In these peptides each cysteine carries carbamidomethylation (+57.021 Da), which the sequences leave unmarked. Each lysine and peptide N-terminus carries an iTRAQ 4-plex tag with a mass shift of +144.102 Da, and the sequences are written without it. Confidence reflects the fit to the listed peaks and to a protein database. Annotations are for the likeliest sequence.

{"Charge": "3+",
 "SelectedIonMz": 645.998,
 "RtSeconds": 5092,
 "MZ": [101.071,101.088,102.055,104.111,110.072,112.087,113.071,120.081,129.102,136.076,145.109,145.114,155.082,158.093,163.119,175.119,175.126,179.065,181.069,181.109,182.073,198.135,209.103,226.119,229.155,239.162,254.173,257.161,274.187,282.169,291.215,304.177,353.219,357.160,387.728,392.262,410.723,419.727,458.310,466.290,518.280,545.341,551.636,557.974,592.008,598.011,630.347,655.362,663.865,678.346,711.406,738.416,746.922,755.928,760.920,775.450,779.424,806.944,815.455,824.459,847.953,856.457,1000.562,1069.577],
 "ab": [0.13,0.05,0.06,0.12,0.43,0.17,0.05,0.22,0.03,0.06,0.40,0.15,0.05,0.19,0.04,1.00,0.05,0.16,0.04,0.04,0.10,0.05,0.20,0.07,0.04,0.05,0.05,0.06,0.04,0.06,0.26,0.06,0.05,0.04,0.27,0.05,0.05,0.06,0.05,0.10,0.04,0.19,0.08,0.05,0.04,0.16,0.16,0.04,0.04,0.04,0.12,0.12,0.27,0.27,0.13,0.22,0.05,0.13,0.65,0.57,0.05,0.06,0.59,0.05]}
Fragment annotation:
175.119 → y1+ +R
274.187 → y2+ +V
458.310 → y4+ +AI
545.341 → y5+ +S
775.450 → y7+ +MV
1000.562 → y9+ +PQ
282.169 → b1+ +H
466.290 → b3+ +AI
158.093 → y1-NH3+
257.161 → y2-NH3+
1069.577 → y10-H3PO4+
419.727 → b6-H3PO4++
254.173 → a1+
357.160 → internal PQM
101.071 → immonium Q
110.072 → immonium H
112.087 → immonium R-NH3
145.109 → whole tag
Best match: HAIM[+15.9949]RS[+79.9663]PQMVSAIVR
Confidence in the match: 0.99
Formula: C76[13C]3H139N25[15N]O24PS2
Bond coverage: 8 of 14
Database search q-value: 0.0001
Source protein: Catenin beta-1 (Ctnnb1, Q02248)
Protein's organism: Mus musculus
Residues the ladder does not order: A2-I3, M4-S6, P7-Q8, M9-V10, A12-I13

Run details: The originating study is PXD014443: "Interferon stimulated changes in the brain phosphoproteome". Source species: Mus musculus. The sample: material: primary astrocytes; extract: singly phosphorylated peptides; fraction: 2. Digestion protease: trypsin. For these measurements the instrument was Q Exactive.